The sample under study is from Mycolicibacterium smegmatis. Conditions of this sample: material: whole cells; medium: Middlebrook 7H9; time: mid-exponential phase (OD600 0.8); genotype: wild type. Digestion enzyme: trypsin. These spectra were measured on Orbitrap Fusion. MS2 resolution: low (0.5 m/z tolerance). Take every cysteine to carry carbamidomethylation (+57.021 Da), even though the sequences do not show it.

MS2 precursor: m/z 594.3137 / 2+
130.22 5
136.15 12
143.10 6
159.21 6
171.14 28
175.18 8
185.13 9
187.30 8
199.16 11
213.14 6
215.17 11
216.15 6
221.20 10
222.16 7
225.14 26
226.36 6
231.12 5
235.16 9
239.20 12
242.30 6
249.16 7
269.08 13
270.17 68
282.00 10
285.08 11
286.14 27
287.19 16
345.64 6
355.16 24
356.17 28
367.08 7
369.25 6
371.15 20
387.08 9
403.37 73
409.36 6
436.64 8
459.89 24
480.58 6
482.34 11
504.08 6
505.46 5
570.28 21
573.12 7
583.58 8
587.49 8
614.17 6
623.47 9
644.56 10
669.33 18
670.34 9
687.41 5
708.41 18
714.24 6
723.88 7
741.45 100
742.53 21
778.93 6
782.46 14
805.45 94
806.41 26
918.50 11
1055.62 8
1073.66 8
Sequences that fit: {"LGVLPGM[+15.9949]GGSQR": "99%"}
Modified residues: oxidation on M7; Chemical formula: C49H86N16O16S; Error: +0.0 ppm; Backbone bonds with an ion: 6 of 11; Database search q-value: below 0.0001; Protein: Probable enoyl-CoA hydratase echA8 (MSMEG_5277, A0R2Y5); Position in protein: 135-146
Explained peaks: 741.45 [b8] | 805.45 [y8] | 403.37 [y8^2] | 270.17 [b3] | 171.14 [b2] | 286.14 [y2-NH3] | 806.41 [y8 isotope] | 459.89 [y9^2] | 742.53 [b8 isotope] | 708.41 [y7] | 918.50 [y9] | 175.18 [y1] | 242.30 [a3] | 143.10 [a2]